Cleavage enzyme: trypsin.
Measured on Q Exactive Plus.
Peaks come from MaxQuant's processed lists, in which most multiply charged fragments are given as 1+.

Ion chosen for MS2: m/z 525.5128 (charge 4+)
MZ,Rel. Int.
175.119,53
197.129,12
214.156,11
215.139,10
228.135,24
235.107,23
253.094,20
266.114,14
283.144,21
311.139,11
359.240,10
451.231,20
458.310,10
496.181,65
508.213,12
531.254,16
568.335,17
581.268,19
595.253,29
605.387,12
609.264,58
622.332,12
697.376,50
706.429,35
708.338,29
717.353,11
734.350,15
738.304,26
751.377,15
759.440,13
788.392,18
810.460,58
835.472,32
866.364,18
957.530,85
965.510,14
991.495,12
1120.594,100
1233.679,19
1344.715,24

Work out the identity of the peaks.
y1	175.119
y4	568.335
y5	697.376
y6	810.460
y7	957.530
y8	1120.594
y9	1233.679
b2	253.094
b4	496.181
b5	609.264
b6	738.304
b7	866.364
y10-17	1344.715
a5	581.268
internal NI	228.135
internal YF-28	283.144
internal YF	311.139

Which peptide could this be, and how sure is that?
{"HDENIEQIYFIEQHKR": "confident"}

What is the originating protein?
Glycosyltransferase family 9 protein (HWQ14_04145, A0A7H8UAQ2), residues 65 to 80.

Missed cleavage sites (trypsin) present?
1, namely after K15.